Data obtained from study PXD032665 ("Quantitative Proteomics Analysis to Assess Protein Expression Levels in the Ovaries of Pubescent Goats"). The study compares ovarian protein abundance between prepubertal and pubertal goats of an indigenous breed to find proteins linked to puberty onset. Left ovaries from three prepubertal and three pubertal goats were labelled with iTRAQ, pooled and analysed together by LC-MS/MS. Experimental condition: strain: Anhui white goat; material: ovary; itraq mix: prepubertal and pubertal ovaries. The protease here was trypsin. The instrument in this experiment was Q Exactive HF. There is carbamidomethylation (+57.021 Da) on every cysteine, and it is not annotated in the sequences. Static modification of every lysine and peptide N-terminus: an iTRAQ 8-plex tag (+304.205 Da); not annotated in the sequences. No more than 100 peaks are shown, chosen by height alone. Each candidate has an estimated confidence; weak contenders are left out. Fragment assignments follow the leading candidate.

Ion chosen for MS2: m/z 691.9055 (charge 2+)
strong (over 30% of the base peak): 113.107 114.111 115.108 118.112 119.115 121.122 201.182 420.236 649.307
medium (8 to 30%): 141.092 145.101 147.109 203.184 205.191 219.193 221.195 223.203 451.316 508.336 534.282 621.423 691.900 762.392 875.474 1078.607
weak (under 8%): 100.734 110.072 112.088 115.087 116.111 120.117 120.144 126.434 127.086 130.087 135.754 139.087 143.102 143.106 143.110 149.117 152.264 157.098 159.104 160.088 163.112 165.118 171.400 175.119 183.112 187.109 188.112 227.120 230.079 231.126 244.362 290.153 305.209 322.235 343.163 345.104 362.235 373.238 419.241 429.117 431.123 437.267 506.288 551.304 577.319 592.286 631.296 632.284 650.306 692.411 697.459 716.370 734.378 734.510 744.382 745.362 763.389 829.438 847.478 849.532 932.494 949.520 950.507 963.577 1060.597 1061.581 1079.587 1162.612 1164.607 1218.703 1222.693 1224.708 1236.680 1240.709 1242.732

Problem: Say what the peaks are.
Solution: reporter at 119.12, reporter at 114.11, reporter at 121.12, reporter at 113.11, reporter at 118.11, reporter at 115.11, b(3) at 649.31, b(1) at 420.24, b(4) at 762.39, y(2) at 508.34, b(2) at 534.28, b(5) at 875.47, y(3) at 621.42, y(1) at 451.32, b(6) at 932.49, cleaved tag at 305.21, b(3) isotope at 650.31, y(4) at 734.51, a(5) at 847.48, b(3)-H2O at 631.30, b(3)-NH3 at 632.28, a(2) at 506.29, b(4) isotope at 763.39, y(6) at 963.58, reporter at 116.11, y(5) at 849.53, NN(deam)L internal at 343.16, b(4)-H2O at 744.38, b(4)-NH3 at 745.36, reporter at 120.12

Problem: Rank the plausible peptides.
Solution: {"DNN(deam)LLGK": "99%"}

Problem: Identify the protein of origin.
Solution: Heat shock-related 70 kDa protein 2 (HSPA2, Q9TUG3), residues 455 to 461; it is shared, with other genes numbering 12.

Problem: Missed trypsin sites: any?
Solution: No, none.

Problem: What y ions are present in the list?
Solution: y1, y2, y3, y4, y5 and y6.